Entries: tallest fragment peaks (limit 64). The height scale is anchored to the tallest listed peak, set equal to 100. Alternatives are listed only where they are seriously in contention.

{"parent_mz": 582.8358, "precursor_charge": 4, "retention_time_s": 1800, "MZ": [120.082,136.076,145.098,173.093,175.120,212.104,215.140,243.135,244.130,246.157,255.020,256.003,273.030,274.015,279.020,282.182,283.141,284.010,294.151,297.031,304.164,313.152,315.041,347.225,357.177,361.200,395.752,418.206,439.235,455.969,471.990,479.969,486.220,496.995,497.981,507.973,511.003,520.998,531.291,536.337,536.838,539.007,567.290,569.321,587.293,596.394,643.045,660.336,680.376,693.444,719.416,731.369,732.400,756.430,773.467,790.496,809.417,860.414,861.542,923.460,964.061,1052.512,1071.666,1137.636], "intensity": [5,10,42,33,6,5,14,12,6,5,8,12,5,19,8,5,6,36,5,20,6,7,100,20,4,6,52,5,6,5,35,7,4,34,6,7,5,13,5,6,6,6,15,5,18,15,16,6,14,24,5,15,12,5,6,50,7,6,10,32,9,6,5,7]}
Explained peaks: y7^2 395.752; y7 790.496; a2 145.098; b2 173.093; y6 693.444; y6^2 347.225; y19^3 643.045; y5 596.394; y8 861.542; y19^2 964.061; b4-18 313.152; b3 244.130; y1 175.120; y15^2 773.467; y10^2+i 536.838; internal PAN 283.141; y10^2 536.337; internal PLA 282.182; y10 1071.666; y22^3 719.416; internal GTTP 357.177
Rank 1: TAASAPANVSKGTTPLAPPPKPVR
Chance of being right: 90%
Runners-up: n/a
PTMs: none
Elemental formula: C103H174N30O31
Precursor error: +7.7 ppm
Bond coverage: 10 of 23
Source protein: RalBP1-associated Eps domain-containing protein 1 (REPS1, Q96D71)
Precursor neutral mass: 2327.314 Da
Order taken from the database: T1-A2, S4-A5, P6-V9, S10-T14, P15-L16, P20-V23

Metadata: Taxonomy: Homo sapiens. Proteins were subjected to digestion with trypsin. Frag. method: HCD.